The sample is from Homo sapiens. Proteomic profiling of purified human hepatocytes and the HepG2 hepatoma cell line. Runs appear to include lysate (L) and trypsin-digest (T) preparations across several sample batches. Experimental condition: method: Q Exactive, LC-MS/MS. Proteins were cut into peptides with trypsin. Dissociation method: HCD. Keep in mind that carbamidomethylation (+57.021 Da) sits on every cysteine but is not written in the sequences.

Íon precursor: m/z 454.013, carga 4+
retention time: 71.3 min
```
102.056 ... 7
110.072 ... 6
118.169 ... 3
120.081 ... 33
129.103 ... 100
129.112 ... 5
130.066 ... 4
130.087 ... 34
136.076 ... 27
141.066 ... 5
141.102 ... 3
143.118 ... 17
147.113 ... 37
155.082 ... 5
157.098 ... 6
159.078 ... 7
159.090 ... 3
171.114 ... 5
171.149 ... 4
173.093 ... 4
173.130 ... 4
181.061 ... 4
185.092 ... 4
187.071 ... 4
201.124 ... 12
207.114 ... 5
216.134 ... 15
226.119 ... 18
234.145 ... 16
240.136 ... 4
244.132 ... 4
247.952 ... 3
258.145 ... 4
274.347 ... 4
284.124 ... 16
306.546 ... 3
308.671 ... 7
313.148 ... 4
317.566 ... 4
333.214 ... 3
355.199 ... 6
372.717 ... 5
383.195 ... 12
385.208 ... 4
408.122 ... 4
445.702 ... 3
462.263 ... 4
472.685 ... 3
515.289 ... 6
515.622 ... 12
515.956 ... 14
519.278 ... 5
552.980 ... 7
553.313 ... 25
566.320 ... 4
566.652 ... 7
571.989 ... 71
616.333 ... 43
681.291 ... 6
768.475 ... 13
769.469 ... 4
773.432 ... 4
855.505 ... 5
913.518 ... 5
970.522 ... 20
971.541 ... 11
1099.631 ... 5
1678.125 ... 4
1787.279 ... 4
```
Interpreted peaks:
  147.113 y(1)
  234.145 y(2)
  333.214 y(3)
  462.263 y(4)
  519.278 y(5)
  616.333 y(6)
  308.671 y(6)++
  372.717 y(7)++
  515.289 y(15)+++
  552.980 y(16)+++
  571.989 y(17)+++
  157.098 b(2)
  130.087 y(1)-NH3
  216.134 y(2)-H2O
  129.103 a(2)
  141.066 internal TG-H2O
  143.118 internal GI-CO
  155.082 internal PG
  159.078 internal TG
  171.114 internal GI
  187.071 internal GE
  244.132 internal DK
  284.124 internal PGE
  383.195 internal PGEV
  102.056 Imm-E
Proposed peptide: VGIVRLTGASDKPGEVSK
Assignment confidence: 99%
Chemical formula: C78H137N23O26; Backbone bonds with an ion: 10 of 17; Source protein: Gamma-butyrobetaine dioxygenase (BBOX1, O75936); Protein positions: 147-164; Measured neutral mass: 1812.023 Da; Residues the ladder does not order: V4-D11